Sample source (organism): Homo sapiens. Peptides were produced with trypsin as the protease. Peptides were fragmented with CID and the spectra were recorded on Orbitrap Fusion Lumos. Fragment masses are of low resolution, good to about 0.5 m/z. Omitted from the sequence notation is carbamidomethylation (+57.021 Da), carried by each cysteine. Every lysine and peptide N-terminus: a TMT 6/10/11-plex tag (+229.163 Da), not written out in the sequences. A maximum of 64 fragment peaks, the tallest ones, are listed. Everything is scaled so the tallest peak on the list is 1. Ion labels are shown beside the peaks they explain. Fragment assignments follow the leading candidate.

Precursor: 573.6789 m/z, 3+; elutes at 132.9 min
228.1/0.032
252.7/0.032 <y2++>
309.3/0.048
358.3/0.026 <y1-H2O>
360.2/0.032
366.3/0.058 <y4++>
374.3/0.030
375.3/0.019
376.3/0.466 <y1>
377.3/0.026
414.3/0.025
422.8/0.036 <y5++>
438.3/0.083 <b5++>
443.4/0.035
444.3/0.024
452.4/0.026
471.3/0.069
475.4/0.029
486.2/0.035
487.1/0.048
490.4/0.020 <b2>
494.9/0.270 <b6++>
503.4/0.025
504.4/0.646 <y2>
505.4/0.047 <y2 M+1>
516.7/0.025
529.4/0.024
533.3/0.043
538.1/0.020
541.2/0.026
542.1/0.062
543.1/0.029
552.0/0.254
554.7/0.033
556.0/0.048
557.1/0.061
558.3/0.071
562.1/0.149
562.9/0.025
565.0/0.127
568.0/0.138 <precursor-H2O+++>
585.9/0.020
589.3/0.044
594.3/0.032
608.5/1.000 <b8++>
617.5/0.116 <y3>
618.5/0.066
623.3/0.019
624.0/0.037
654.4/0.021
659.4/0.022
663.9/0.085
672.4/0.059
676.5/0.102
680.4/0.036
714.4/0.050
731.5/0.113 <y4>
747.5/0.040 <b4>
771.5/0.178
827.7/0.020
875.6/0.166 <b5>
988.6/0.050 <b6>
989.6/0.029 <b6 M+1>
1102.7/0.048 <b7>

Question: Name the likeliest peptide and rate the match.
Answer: FLQEQLNIQK
Posterior probability: 0.99

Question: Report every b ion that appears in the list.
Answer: b2, b4, b5, b6, b7 and b8.